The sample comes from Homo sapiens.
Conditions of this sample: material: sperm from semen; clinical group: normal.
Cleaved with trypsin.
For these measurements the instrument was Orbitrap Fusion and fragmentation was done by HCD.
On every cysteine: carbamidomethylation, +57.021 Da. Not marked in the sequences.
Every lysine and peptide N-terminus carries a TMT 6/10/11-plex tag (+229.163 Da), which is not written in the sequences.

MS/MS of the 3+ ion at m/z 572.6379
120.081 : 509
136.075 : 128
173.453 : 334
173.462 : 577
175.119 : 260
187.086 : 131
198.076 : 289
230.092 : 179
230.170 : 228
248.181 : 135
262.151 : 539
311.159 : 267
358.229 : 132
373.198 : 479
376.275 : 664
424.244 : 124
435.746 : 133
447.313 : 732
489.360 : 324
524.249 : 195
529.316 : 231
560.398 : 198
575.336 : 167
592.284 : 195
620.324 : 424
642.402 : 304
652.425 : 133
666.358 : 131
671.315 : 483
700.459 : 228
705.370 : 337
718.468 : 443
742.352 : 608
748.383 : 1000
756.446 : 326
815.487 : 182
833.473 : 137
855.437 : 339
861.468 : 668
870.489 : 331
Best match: QFDQLLAFFDSR
Match probability: 0.99
PTMs: only the fixed ones
Formula: C77[13C]4H119N18[15N]O22
Calculated mass: 1714.8882 Da
Mass error: +2.2 ppm
Cleavages seen: 9 of 11
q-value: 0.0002
Protein: RING finger protein 17 (RNF17, Q9BXT8)
Protein positions: 193-204
Organism: Homo sapiens
Residues the ladder does not order: F2-D3, F9-D10
Fragment assignments:
748.383  b4
861.468  b5
742.352  y6
262.151  y2
120.081  immonium F
671.315  y5
620.324  b3
855.437  y7
175.119  y1
230.170  whole tag
524.249  y4
833.473  a5
358.229  b1